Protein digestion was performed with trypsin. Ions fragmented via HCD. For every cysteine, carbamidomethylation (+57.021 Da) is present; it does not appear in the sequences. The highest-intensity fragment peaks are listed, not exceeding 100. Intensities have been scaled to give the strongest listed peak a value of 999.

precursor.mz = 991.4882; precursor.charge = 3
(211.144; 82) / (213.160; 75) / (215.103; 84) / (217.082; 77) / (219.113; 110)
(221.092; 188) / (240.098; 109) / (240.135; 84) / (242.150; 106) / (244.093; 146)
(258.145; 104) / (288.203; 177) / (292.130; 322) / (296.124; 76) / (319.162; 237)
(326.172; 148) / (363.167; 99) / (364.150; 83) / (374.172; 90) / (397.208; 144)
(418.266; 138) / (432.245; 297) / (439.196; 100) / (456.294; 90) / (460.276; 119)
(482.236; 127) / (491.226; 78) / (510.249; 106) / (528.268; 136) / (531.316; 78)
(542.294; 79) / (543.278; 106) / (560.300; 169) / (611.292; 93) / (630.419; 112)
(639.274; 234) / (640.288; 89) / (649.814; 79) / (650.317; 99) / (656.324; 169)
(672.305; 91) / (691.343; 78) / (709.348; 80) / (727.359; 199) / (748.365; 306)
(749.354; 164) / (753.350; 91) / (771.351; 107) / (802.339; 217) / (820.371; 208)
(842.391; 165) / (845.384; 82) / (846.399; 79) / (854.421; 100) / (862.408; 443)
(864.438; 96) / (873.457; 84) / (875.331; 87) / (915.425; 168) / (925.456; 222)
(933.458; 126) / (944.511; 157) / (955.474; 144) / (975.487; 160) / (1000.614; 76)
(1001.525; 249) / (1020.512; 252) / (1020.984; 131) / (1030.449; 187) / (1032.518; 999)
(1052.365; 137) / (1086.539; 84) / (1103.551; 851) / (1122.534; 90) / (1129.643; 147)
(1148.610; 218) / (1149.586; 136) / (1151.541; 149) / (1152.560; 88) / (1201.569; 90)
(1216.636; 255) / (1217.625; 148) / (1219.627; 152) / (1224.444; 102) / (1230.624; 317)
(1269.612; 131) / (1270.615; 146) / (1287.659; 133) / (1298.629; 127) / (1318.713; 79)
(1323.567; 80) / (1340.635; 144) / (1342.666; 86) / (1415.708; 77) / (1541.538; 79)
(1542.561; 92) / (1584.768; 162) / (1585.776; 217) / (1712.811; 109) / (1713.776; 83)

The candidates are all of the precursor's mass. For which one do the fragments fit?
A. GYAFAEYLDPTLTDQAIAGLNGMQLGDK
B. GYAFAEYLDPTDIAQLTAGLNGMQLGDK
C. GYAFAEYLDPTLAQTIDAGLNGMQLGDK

Best fit: A
Ion types: b and y; matched: 18 for A, 16 for B and 16 for C.

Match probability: 99%
Ion assignments: 1032.518 (y10); 1103.551 (y11); 862.408 (y8); 292.130 (b3); 748.365 (y7); 432.245 (y4); 1216.636 (y12); 1020.512 (y20-H2O 2+); 319.162 (y3); 639.274 (b6); 802.339 (b7); 221.092 (b2); 1030.449 (b9); 560.300 (y5); 656.324 (internal-PTLTDQ); 915.425 (b8); 975.487 (y9); 326.172 (internal-LDP); 244.093 (internal-DQ); 528.268 (internal-PTLTD); 1287.659 (y13); 219.113 (internal-AF); 543.278 (y5-NH3); 242.150 (internal-QL); 439.196 (b4); 864.438 (y17-NH3 2+); 364.150 (internal-AEY); 845.384 (y8-NH3); 542.294 (y5-H2O); 691.343 (y6); 217.082 (internal-TD)